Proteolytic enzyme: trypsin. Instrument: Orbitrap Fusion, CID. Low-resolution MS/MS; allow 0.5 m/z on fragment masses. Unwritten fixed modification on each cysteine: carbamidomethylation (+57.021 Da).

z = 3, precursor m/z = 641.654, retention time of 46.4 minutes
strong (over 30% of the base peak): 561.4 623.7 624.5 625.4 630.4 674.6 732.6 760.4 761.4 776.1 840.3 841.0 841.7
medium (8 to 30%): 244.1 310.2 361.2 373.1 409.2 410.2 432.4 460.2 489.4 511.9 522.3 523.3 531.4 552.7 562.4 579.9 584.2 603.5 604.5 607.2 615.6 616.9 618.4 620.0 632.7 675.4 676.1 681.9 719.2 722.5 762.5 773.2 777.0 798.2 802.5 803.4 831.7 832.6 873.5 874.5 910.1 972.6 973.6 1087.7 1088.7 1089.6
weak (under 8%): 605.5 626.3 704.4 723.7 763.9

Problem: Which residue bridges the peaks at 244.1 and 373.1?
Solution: The gap comes to 129.0. The residue that fits is glutamate (E), residue mass 129.0.

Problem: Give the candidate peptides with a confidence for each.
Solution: NEESDGYRAVQITVGER - 99%

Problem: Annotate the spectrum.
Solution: 244.1: b2, 361.2: y3, 373.1: b3, 460.2: y4 or b4, 511.9: b9++, 561.4: y5 or b10++, 674.6: y6, 681.9: b12++, 732.6: y13++ or b13++, 776.1: y14++, 802.5: y7, 803.4: y7 iso1, 840.3: y15++, 972.6: y9

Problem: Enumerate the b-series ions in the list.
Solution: b2, b3, b9 and b12.

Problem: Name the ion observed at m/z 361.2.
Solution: m/z 361.2 is assigned as y3, that is, the last 3 residues (GER), charge 1+.

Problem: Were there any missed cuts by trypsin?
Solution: Missed cleavages: 1; C-terminal to R8.